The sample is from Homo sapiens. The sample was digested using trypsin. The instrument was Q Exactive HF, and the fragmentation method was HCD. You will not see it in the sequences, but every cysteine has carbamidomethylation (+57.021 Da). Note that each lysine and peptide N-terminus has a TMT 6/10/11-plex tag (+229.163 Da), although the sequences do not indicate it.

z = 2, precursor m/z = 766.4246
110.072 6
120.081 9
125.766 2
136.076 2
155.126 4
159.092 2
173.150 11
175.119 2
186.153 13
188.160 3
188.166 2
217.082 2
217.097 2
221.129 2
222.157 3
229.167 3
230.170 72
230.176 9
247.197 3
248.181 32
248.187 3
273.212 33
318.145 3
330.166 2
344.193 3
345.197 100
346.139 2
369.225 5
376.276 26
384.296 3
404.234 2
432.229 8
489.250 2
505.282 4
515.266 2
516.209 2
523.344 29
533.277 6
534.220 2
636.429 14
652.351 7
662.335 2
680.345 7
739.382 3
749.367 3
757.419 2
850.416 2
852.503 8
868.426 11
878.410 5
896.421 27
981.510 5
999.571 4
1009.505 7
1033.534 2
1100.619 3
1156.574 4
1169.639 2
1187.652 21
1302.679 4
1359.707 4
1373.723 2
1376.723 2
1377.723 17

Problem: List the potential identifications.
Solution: N[+0.9840]STFSEIFK
Certainty: 0.99

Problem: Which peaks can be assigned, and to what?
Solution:
m/z 376.276: y1
m/z 523.344: y2
m/z 636.429: y3
m/z 852.503: y5
m/z 999.571: y6
m/z 1100.619: y7
m/z 1187.652: y8
m/z 345.197: b1
m/z 432.229: b2
m/z 533.277: b3
m/z 680.345: b4
m/z 896.421: b6
m/z 1009.505: b7
m/z 1156.574: b8
m/z 1169.639: y8-H2O
m/z 515.266: b3-H2O
m/z 662.335: b4-H2O
m/z 749.367: b5-H2O
m/z 878.410: b6-H2O
m/z 404.234: a2
m/z 505.282: a3
m/z 652.351: a4
m/z 868.426: a6
m/z 981.510: a7
m/z 757.419: precursor-H2O(2+)
m/z 217.082: internal SE
m/z 330.166: internal SEI
m/z 120.081: Imm-F
m/z 230.170: intact tag

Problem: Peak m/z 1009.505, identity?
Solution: m/z 1009.505: b7, the first 7 residues (NSTFSEI), charge 1+.

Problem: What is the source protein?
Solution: Transketolase (TKT, P29401), residues 344 to 352.

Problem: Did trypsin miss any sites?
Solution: Zero missed sites.

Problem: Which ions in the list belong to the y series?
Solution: y1, y2, y3, y5, y6, y7 and y8.